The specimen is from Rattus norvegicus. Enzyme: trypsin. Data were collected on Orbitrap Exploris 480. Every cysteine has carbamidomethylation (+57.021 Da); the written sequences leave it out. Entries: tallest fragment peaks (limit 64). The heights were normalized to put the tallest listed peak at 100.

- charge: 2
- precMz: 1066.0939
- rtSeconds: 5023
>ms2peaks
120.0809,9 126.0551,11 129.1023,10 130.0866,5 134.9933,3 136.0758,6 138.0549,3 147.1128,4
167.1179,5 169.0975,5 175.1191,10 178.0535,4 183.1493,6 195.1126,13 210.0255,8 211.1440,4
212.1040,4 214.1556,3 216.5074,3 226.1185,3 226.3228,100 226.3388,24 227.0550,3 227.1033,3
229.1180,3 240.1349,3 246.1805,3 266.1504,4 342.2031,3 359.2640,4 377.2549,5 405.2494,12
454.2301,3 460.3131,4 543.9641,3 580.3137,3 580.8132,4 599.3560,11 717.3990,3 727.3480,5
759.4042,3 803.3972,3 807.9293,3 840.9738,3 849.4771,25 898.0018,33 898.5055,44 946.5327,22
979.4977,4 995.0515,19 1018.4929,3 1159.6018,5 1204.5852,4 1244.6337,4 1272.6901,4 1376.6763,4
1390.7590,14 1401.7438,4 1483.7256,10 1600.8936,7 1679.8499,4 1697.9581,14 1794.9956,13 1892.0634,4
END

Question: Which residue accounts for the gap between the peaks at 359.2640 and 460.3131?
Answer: Subtraction gives 101.0491, which matches the residue mass of threonine (T) (101.0477).

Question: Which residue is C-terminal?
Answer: Lysine (K)

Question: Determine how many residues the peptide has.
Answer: Its length is 21 residues.

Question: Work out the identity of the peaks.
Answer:
- y1-H2O+, 129.1023
- y1-NH3+, 130.0866
- Imm-Y, 136.0758
- y1+, 147.1128
- b3+, 240.1349
- y2+, 246.1805
- int APP, 266.1504
- y3+, 359.2640
- int PPPI, 405.2494
- y4+, 460.3131
- int PPPPPI, 599.3560
- y16-NH3++, 840.9738
- y16++, 849.4771
- y17++, 898.0018
- y17++ isotope, 898.5055
- y18++, 946.5327
- y19++, 995.0515
- b12+, 1159.6018
- y13+, 1390.7590
- y15+, 1600.8936
- y16+, 1697.9581
- y17+, 1794.9956
- y18+, 1892.0634

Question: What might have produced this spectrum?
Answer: AAPPPPPIPTYGAALEQTLVK
Reliability: 0.99
Lower-ranked matches: nothing close